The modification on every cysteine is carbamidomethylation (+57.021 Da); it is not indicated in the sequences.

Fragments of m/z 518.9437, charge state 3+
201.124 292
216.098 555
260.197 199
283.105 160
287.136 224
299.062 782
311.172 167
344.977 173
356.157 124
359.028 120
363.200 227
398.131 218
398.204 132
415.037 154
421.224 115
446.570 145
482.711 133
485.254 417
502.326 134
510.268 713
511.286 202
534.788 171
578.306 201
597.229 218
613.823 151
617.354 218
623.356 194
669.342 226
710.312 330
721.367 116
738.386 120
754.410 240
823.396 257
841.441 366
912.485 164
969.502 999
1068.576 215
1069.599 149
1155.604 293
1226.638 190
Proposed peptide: LSQASVGASHDELLK (0.99)
PTMs: none
Chemical formula: C66H111N19O24
Calculated monoisotopic mass: 1553.8049 Da
Mass error: +2.8 ppm
Stretches of unproven order: E12-L13, L14-K15
Fragment ions: 969.50: y9; 216.10: internal SQ; 485.25: y9++; 841.44: y7; 1155.60: y11; 201.12: b2; 754.41: y6; 669.34: y13-NH3++; 287.14: internal SQA; 617.35: y5; 1068.58: y10; 578.31: y11++; 260.20: y2; 1226.64: y12; 534.79: y10++; 311.17: b3-H2O; 912.49: y8; 613.82: y12++; 502.33: y4; 721.37: y14++; 421.22: y7++

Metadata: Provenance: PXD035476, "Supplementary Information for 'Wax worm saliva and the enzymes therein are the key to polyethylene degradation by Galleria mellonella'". Species: Galleria mellonella. Sample details: material: saliva; time: larva; medium: beeswax. The protein sample was treated with trypsin for digestion. The data come from Q Exactive HF.